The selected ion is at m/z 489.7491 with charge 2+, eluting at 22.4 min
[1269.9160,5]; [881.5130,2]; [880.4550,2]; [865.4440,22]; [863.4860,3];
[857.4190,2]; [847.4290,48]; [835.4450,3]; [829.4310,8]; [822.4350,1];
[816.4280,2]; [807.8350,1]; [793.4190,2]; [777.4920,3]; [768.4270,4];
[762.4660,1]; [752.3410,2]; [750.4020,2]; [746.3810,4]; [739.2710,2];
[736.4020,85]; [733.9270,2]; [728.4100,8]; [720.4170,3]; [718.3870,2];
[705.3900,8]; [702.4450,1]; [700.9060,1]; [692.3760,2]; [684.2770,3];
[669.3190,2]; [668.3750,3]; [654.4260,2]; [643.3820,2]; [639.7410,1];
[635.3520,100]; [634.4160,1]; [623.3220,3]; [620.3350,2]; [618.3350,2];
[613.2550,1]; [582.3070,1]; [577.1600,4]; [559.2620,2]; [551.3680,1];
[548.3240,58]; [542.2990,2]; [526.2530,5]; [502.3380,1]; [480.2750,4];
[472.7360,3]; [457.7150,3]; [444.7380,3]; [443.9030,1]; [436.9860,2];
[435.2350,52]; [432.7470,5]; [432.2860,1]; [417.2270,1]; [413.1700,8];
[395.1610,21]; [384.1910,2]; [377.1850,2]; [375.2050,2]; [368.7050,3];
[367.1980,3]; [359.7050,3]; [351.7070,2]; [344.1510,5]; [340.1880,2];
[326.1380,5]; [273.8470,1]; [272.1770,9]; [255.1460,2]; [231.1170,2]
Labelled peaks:
272.1770 y2 +PR
435.2350 y3 +Y
548.3240 y4 +I
635.3520 y5 +S
736.4020 y6 +T
368.7050 y6 2+
865.4440 y7 +E
344.1510 b3 +(+42.01)-AET
255.1460 y2-NH3
417.2270 y3-H2O
618.3350 y5-NH3
718.3870 y6-H2O
847.4290 y7-H2O
326.1380 b3-H2O
413.1700 b4-H2O
526.2530 b5-H2O
ID: (+42.01)-AETSIYPR
Confidence: 99%
Chemical formula: C43H67N11O15
Explained intensity: 71%
Observed mass: 977.484 Da

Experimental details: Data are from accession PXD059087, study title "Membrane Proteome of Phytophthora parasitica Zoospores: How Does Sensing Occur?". The origin of the sample is Phytophthora nicotianae. Sample details: material: zoospore flagella membrane fraction; time: zoospore stage; medium: V8 liquid medium, then 2% water agar for 7 days, zoospores released in water; extract: membrane-enriched (Mem-PER), SDS-PAGE gel band in-gel tryptic digest. Protein digestion was performed with trypsin. MS/MS acquired on timsTOF Pro.